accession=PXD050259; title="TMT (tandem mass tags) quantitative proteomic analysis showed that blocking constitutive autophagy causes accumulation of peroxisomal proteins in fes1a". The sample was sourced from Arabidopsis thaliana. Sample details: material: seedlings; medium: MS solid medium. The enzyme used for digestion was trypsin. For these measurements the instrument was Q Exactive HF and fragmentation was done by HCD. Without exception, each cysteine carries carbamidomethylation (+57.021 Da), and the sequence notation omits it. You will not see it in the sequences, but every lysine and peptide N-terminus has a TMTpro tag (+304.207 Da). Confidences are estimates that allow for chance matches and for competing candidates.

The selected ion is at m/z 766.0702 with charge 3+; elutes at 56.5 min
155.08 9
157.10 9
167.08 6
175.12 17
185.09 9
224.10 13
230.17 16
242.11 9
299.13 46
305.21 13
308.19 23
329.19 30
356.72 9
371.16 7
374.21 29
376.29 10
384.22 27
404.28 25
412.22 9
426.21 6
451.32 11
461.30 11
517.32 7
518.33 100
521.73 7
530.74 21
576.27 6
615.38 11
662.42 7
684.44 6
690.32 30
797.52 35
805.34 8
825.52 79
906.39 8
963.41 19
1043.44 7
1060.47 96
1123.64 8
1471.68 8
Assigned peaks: y1 (175.12), y3 (374.21), y5 (576.27), y6 (690.32), y7 (805.34), y8 (906.39), y9 (963.41), y10 (1060.47), y10^2 (530.74), y15 (1471.68), b1 (404.28), b2 (461.30), b3 (518.33), b4 (615.38), b6 (825.52), b10 (1123.64), y10-17 (1043.44), y10-18^2 (521.73), a1 (376.29), a6 (797.52), internal GP (155.08), internal PS-28 (157.10), internal PS-18 (167.08), internal PS (185.09), internal PSG-18 (224.10), internal PSG (242.11), internal PSGG (299.13), internal PGTD (371.16), internal PSGGL (412.22), whole tag (305.21)
Sequence: VGGPPLPSGGLPGTDNSDQAR
Conf.: 99%
Mods: only the fixed ones | Theoretical neutral mass: 2295.1780 Da | Explained intensity: 82% | Backbone bonds with an ion: 14 of 20 | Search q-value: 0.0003 | Measured neutral mass: 2295.189 Da